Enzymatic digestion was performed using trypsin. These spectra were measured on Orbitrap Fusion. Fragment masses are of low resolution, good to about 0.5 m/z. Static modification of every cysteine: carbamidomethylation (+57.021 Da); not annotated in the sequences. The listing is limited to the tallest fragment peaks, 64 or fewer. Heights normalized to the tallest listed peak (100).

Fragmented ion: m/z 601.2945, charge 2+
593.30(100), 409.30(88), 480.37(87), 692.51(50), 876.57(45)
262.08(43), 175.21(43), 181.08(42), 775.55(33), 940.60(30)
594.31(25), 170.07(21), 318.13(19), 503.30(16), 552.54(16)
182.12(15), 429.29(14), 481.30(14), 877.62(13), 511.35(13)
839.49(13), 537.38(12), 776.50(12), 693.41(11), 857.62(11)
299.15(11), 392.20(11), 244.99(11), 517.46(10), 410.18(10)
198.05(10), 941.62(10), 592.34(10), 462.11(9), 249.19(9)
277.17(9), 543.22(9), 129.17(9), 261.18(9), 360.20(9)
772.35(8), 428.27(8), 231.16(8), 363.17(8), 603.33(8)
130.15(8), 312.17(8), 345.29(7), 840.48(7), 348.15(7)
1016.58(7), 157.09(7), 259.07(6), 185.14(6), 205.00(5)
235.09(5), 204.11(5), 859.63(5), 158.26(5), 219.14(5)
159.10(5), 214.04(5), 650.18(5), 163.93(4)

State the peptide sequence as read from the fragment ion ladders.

For the precursor at m/z 601.2945 in charge state 2+, the neutral mass is 1200.574 Da.

Reading from the C-terminal end, the y series starts at water plus a proton (19.018):
y1 175.21: +156.19 = R
y2 312.17: +136.96 = H
y3 409.30: +97.13 = P
y4 480.37: +71.07 = A
y5 593.30: +112.93 = L/I
y6 692.51: +99.21 = V
y7 839.49: +146.98 = a mass that would fit F, or M(+15.99)
y8 940.60: +101.11 = T
From the final y ion to the full peptide (MH+): 260.98 = tentatively C(+57.02) + T, or F + N, or M(+15.99) + N, order unknown

We read the b series from the N-terminus, starting from a proton (1.007):
b2 262.08: +261.07 = tentatively C(+57.02) + T, or F + N, or M(+15.99) + N, order unknown
b3 363.17: +101.09 = T

What the steps support is {261.07}T{146.98}VLAPHR; they leave the rest open. I and L are not distinguished.

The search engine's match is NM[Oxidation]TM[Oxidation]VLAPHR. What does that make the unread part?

The gap of 261.07 is NM[Oxidation], calculated 261.078.
The gap of 146.98 is M[Oxidation], calculated 147.035.
Whole peptide: calculated 1200.574 Da, measured 1200.574.

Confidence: 0.99
Annotation: y1-H2O+ at 157.09 | y1+ at 175.21 | b2+ at 262.08 | y2+ at 312.17 | b3-H2O+ at 345.29 | b3+ at 363.17 | y3-NH3+ at 392.20 | y3+ at 409.30 | y3+ 13C at 410.18 | y4+ at 480.37 | y4+ 13C at 481.30 | y5+ at 593.30 | y5+ 13C at 594.31 | y6+ at 692.51 | y6+ 13C at 693.41 | y7+ at 839.49 | y7+ 13C at 840.48 | y8+ at 940.60 | y8+ 13C at 941.62